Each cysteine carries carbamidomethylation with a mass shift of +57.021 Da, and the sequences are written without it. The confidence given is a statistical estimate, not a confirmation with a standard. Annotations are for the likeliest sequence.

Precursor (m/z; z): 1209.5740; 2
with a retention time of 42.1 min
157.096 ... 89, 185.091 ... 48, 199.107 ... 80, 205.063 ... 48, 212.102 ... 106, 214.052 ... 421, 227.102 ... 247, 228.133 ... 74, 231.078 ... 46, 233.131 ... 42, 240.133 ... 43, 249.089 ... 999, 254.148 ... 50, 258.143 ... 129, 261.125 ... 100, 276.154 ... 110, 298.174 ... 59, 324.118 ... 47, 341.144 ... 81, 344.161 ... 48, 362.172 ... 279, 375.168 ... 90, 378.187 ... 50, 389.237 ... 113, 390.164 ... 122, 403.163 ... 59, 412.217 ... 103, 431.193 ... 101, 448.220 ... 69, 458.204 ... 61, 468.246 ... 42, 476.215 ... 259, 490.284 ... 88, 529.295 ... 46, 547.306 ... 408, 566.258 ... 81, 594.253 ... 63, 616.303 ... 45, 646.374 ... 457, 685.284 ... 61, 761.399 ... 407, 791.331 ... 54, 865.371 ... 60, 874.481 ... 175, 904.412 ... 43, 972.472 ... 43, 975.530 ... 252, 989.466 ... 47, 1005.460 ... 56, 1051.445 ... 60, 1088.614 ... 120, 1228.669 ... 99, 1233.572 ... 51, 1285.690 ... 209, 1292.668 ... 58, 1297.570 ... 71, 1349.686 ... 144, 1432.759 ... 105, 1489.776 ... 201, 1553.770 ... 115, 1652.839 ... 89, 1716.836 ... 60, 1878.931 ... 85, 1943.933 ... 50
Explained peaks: 249.089 b2, 646.374 y6, 547.306 y5, 761.399 y7, 362.172 b3, 476.215 b4, 975.530 y9, 227.102 int PE, 1285.690 y13-CH4SO, 1489.776 y15-CH4SO, 874.481 y8, 1349.686 y13, 258.143 y2-H2O, 390.164 int PEY, 1088.614 y10, 1553.770 y15, 389.237 y3, 276.154 y2, 212.102 int NP, 1432.759 y14-CH4SO, 412.217 b4-CH4SO, 261.125 int M[Oxidation]I, 1228.669 y12-CH4SO, 375.168 int M[Oxidation]IN, 1652.839 y16-CH4SO, 157.096 int VG, 490.284 y4, 1878.931 y18-CH4SO, 341.144 int NPE, 199.107 int PE-CO, 228.133 int IN, 448.220 a4, 594.253 int PEYGF, 458.204 b4-H2O, 685.284 b6-NH3, 865.371 b7, 1051.445 b9-H2O, 1716.836 y16, 298.174 b3-CH4SO, 1292.668 y12, 1005.460 b9-CH4SO, 205.063 int GM[Oxidation], 344.161 b3-H2O, 185.091 b2-CH4SO, 529.295 y5-H2O, 231.078 b2-H2O, 233.131 int M[Oxidation]I-CO
Peptide call: TM[Oxidation]INPEYGFGGM[Oxidation]LTIDVGTLEK
Posterior probability: 0.99
Also possible: none
Elemental formula: C106H168N24O36S2
Theoretical neutral mass: 2417.1495 Da
Mass error: -6.6 ppm
Explained intensity: 84%
Backbone bonds with an ion: 16 of 21
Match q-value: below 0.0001
Taxon: Flavobacterium johnsoniae
Precursor neutral mass: 2417.133 Da

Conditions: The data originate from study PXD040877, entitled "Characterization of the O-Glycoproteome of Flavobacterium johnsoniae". Sample from Flavobacterium johnsoniae UW101. Sample conditions: strain: UW101; material: soluble fraction; extract: SDS-PAGE gel bands, trypsin digest. The proteins had been digested by trypsin. The measurements were made on Orbitrap Fusion Lumos.